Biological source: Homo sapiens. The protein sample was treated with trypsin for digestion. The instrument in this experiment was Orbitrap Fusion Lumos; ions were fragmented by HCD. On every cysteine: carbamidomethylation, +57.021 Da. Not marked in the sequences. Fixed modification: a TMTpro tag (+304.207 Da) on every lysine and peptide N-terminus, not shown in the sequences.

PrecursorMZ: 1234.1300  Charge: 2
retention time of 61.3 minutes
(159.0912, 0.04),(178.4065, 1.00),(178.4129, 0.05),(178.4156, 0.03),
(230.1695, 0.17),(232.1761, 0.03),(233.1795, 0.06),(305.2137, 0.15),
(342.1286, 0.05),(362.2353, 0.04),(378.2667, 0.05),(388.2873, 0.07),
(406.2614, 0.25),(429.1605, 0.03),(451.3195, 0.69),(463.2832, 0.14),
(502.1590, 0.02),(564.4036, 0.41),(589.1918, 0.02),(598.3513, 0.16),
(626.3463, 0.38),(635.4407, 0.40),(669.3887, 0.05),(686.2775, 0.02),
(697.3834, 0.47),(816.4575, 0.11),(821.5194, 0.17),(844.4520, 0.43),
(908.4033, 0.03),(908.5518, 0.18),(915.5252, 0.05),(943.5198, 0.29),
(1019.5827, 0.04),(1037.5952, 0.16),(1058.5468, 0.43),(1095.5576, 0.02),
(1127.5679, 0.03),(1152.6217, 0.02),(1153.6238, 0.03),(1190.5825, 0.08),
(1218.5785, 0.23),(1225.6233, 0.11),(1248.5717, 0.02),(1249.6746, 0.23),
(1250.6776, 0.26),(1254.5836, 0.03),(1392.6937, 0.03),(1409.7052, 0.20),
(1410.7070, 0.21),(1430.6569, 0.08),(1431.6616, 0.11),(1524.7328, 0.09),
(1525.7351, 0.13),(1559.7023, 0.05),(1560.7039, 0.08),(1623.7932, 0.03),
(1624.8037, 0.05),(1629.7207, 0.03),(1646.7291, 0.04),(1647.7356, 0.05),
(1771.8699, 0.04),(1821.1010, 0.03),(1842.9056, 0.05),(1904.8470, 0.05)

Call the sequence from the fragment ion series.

A precursor at m/z 1234.1300 with charge 2+ means a neutral mass of 2466.245 Da.

y ladder from the C-terminus, baseline water + proton = 19.018:
y1 451.3195: +432.3017 = K(+304.21)
y2 564.4036: +113.0841 = L/I
y3 635.4407: +71.0371 = A
y4 821.5194: +186.0787 = W
y5 908.5518: +87.0324 = S
y6 1037.5952: +129.0434 = E
y7 1152.6217: +115.0265 = D
y8 1249.6746: +97.0529 = P
y9 1409.7052: +160.0306 = C(+57.02)
y10 1524.7328: +115.0276 = D
y11 1623.7932: +99.0604 = V
Delta mass, final y ion to intact peptide (MH+): 843.46 = a gap that this step does not resolve

b series (read from the N-terminus; start 1.007, a proton):
b1 406.2614: +405.2541 = T with the terminal +304.21
b2 463.2832: +57.0218 = G
b3 626.3463: +163.0631 = Y
b4 697.3834: +71.0371 = A
b5 844.4520: +147.0686 = F
b6 943.5198: +99.0678 = V
b7 1058.5468: +115.0270 = D
b8 1218.5785: +160.0317 = C(+57.02)
b10 1430.6569: +212.0784 = tentatively D + P, order unknown
b11 1559.7023: +129.0454 = E
b12 1646.7291: +87.0268 = S

This spectrum was matched to TGYAFVDCPDESWALK, which has a computed mass of 2466.239 Da. Telling L from I takes more than these masses.

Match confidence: 0.99
Ion assignments:
* 159.0912 = imm. W
* 305.2137 = tag ion
* 342.1286 = int. PDE
* 378.2667 = a1
* 406.2614 = b1
* 429.1605 = int. PDES
* 451.3195 = y1
* 463.2832 = b2
* 502.1590 = int. CPDE
* 564.4036 = y2
* 598.3513 = a3
* 626.3463 = b3
* 635.4407 = y3
* 669.3887 = a4
* 686.2775 = int. PDESWA
* 697.3834 = b4
* 816.4575 = a5
* 821.5194 = y4
* 844.4520 = b5
* 908.5518 = y5
* 915.5252 = a6
* 943.5198 = b6
* 1019.5827 = y6-18
* 1037.5952 = y6
* 1058.5468 = b7
* 1152.6217 = y7
* 1190.5825 = a8
* 1218.5785 = b8
* 1225.6233 = precursor-17^2
* 1249.6746 = y8
* 1250.6776 = y8 M+1
* 1409.7052 = y9
* 1410.7070 = y9 M+1
* 1430.6569 = b10
* 1431.6616 = b10 M+1
* 1524.7328 = y10
* 1525.7351 = y10 M+1
* 1559.7023 = b11
* 1560.7039 = b11 M+1
* 1623.7932 = y11
* 1624.8037 = y11 M+1
* 1646.7291 = b12
* 1647.7356 = b12 M+1